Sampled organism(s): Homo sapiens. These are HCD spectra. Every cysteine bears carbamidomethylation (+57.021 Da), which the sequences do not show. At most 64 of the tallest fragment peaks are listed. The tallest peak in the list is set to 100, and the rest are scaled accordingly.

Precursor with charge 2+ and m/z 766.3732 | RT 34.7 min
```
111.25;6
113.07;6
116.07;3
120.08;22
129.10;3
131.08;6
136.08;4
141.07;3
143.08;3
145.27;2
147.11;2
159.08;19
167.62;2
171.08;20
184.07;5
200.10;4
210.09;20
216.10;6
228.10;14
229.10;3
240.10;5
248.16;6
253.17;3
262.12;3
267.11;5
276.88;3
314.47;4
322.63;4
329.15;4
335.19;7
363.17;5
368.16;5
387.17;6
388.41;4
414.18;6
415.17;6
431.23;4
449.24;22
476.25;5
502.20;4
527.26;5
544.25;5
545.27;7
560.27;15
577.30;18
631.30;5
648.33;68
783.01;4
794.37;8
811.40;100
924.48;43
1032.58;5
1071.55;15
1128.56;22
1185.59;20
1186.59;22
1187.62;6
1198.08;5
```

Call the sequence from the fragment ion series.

Given a precursor m/z of 766.3732 and a charge of 2+, the neutral mass equals 1530.732 Da.

y-ion ladder, read starting at the C-terminus, from H2O plus a proton (19.018):
y1 147.11: +128.09 = K
y2 248.16: +101.05 = T
y3 335.19: +87.03 = S
y4 449.24: +114.05 = N
y5 577.30: +128.06 = Q
y6 648.33: +71.03 = A
y7 811.40: +163.07 = Y
y8 924.48: +113.08 = L/I
y9 1071.55: +147.07 = F
y10 1128.56: +57.01 = G
y11 1185.59: +57.03 = G
Between the last y ion and the whole peptide (MH+): 346.15 = a gap that this step does not resolve

So far the sequence reads (346.15 Da)GGFLYAQNSTK, with masses in place of the unread parts. Leu and Ile weigh the same, so both are written L.

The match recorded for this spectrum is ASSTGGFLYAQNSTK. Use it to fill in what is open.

- ASST: calculated 346.149, observed 346.15
Calculated mass 1530.731 Da; observed 1530.732 Da.

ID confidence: 99%
Peak assignments: y7 811.40; y6 648.33; y8 924.48; y4 449.24; F immonium 120.08; y11 iso1 1186.59; y10 1128.56; y11 1185.59; b2 159.08; y5 577.30; y5-NH3 560.27; y9 1071.55; b3-H2O 228.10; y7-NH3 794.37; y3 335.19; y2 248.16; int(TGG) 216.10; a2 131.08; y6-NH3 631.30; int(LYAQ) 476.25; int(YAQ) 363.17; int(AQ) 200.10; b4-H2O 329.15; y4-H2O 431.23; Y immonium 136.08; y1-H2O 129.10; int(GGF) 262.12; b2-H2O 141.07; y1 147.11